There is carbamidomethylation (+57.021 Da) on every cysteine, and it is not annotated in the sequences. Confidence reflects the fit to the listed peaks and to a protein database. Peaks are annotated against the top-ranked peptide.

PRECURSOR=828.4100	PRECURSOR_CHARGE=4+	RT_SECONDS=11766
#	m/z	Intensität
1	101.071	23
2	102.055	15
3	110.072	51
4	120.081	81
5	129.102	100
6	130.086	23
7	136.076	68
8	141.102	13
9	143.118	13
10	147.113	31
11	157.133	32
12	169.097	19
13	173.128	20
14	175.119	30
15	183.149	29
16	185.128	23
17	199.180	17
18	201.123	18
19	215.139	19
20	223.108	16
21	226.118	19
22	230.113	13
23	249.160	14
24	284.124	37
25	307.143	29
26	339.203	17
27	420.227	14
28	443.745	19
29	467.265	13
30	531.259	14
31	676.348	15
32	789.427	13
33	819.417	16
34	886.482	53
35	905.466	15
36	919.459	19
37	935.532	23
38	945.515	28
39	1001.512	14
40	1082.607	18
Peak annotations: 101.071 = Imm-Q, 102.055 = Imm-E, 110.072 = Imm-H, 129.102 = y1-H2O, 130.086 = y1-NH3, 147.113 = y1, 226.118 = int(GAP), 284.124 = int(PAD), 307.143 = y2, 339.203 = int(PLQ), 420.227 = y3, 443.745 = y7^2, 467.265 = int(PLQQ), 531.259 = y4-NH3, 676.348 = y5, 789.427 = y6, 886.482 = y7, 919.459 = b17^2, 1001.512 = y8
Possible identities: {"MAQDLKDIIEHLNTSGAPADTSDPLQQICK isolated at M+1": "probable, 90%"}
Calculated mass: 3308.6017 Da | Intensity explained: 50% | From protein: Nuclear pore glycoprotein p62 (NUP62, P37198) | Position in protein: 447-476 | Protein's organism: Homo sapiens | Observed mass: 3309.611 Da (M+1 peak)

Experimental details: The analysed material came from Homo sapiens. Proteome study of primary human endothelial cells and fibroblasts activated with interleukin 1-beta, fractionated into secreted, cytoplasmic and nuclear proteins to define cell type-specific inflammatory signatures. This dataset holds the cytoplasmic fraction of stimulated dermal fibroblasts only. Digested with trypsin. Note that fragmentation was by HCD.